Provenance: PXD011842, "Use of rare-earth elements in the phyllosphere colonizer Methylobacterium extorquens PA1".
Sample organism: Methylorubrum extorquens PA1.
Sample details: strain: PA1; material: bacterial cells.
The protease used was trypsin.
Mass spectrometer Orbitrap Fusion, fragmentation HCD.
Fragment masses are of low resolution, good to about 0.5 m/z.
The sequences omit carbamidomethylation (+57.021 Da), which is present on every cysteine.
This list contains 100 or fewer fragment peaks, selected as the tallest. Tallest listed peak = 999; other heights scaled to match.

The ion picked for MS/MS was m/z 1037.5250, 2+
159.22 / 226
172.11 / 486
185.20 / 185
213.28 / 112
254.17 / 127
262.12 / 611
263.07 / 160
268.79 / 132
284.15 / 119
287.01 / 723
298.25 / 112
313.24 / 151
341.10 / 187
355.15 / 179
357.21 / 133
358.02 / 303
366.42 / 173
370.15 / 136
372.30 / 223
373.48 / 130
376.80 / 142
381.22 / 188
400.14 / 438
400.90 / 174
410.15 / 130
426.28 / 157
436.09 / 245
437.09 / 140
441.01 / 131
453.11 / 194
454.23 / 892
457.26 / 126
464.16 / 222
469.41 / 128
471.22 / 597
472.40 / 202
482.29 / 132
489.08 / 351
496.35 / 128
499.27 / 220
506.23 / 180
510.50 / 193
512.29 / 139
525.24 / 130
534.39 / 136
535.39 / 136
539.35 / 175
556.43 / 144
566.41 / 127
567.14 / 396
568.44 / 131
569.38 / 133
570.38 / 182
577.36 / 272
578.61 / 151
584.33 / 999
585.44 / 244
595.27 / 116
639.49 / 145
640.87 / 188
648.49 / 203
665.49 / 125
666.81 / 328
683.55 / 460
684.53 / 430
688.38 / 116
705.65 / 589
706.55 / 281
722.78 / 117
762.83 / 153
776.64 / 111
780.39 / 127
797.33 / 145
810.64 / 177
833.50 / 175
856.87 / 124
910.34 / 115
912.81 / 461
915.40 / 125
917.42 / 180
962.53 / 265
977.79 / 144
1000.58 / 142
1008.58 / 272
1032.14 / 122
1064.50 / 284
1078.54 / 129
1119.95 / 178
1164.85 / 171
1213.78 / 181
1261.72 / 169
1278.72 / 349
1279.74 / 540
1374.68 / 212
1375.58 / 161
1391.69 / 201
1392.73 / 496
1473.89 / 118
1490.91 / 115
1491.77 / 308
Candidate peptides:
- NGDIALVINTTEGAGALSDSR: 99%
Calculated monoisotopic mass: 2073.0338 Da
Error: +0.8 ppm
Bonds covered: 15 of 20
Matched peaks: 584.33: b6 | 454.23: b5-NH3 | 287.01: b3 | 262.12: y2 | 471.22: b5 | 705.65: y7 | 172.11: b2 | 683.55: b7 | 400.14: b4 | 1278.72: y13 | 706.55: y7 iso1 | 577.36: y5 | 962.53: y10 | 585.44: b6 iso1 | 372.30: a4 | 464.16: y4 | 1374.68: y14-NH3 | 648.49: y6 | 472.40: b5 iso1 | 1391.69: y14 | 453.11: b5-H2O | 833.50: y9 | 1375.58: y14-NH3 iso1 | 556.43: a6 | 566.41: b6-H2O | 665.49: b7-H2O | 688.38: y7-NH3 | 910.34: b9 | 1490.91: y15